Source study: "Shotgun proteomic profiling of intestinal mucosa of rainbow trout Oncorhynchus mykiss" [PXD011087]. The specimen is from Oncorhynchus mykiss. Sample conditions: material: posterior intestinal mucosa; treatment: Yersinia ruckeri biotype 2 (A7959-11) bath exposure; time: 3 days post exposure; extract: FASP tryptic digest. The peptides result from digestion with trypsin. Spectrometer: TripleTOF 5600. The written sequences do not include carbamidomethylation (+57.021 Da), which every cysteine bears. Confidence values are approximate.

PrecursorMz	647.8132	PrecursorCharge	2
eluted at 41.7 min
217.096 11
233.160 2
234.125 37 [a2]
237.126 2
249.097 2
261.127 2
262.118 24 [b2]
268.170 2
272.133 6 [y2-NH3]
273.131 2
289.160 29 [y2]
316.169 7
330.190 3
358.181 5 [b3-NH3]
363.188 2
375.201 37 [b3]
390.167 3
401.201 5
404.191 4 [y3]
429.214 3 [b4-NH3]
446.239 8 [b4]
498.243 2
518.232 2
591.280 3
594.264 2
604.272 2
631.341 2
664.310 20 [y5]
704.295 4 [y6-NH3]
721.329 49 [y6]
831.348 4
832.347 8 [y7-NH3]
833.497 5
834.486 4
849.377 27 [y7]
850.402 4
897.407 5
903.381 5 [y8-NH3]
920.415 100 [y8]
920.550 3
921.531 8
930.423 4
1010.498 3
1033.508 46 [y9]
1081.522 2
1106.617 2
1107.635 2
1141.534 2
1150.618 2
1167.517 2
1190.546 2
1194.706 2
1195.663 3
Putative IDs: {"NFIAQGPYDNR": 0.99}
Mods: none
Chemical formula: C57H83N17O18
Calculated mass: 1293.6102 Da
Backbone bonds with an ion: 7 of 10
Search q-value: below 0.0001
Precursor neutral mass: 1293.612 Da